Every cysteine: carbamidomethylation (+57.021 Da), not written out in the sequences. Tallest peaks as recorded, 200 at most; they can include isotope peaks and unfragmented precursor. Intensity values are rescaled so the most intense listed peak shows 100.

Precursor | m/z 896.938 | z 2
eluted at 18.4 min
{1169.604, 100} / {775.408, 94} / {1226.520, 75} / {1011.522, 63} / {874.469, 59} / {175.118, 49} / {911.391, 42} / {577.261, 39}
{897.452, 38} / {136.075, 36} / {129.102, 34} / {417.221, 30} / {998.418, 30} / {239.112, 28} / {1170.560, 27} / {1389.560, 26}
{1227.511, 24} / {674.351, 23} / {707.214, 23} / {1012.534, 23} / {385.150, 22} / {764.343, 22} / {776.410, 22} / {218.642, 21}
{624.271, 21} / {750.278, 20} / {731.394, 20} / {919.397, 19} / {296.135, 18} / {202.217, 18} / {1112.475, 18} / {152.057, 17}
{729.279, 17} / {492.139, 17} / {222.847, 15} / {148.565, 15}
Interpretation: GVNDTHGTHVTGTVGANR (confidence 0.90)
Modified residues: none
Molecular formula: C72H117N27O27
Share of listed intensity explained: 52%
From protein: Autotransporter (Serine protease) (PMI2341, B4F2I9)
Position in protein: 142-159
Residues the ladder does not order: G1-H6, G7-T8, G12-V14, G15-N17
Interpreted peaks: 1169.604: y12; 775.408: y8; 1011.522: y10; 874.469: y9; 175.118: y1; 129.102: a2; 417.221: y4; 239.112: internal TH; 674.351: y7; 1012.534: y10+i; 764.343: b8-H2O; 776.410: y8+i; 624.271: b6; 919.397: b9; 296.135: internal THG

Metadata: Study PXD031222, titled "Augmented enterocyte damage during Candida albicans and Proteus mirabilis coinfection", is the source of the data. Species listed for the study: Candida albicans and Proteus mirabilis HI4320. Sample details: strain: HI4320; medium: KBM cell culture medium; treatment: none (unconditioned medium); time: 5 h. Digestion protease: trypsin. The instrument in this experiment was Q Exactive HF.